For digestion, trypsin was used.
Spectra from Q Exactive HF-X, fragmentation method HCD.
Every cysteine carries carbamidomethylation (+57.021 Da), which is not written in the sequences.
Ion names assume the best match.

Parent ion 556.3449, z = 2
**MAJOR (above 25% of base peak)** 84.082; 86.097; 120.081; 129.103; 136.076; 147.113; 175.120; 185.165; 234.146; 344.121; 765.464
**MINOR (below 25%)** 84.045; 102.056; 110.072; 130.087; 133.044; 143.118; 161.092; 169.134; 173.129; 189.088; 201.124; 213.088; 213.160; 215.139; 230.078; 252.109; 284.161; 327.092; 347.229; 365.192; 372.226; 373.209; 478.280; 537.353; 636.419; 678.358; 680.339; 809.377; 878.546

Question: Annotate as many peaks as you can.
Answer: {"y1 +K": 147.11, "y2 +S": 234.15, "y3 +L": 347.23, "b5": 537.35, "b6 +V": 636.42, "b7 +E": 765.46, "b8 +L": 878.55, "y1-H2O": 129.10, "y1-NH3": 130.09, "immonium E-H2O": 84.05, "immonium K-NH3": 84.08, "immonium L/I": 86.10, "immonium E": 102.06}

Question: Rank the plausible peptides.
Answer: RLPGIVELSK
Confidence: 99%

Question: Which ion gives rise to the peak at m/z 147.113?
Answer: m/z 147.113 represents y1, namely the last residue (K), charge 1+.

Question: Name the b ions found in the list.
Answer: b5, b6, b7 and b8.

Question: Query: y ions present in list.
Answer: y1, y2 and y3.

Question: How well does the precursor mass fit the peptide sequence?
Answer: The calculated m/z comes out at 556.3453, for an error of -0.8 ppm.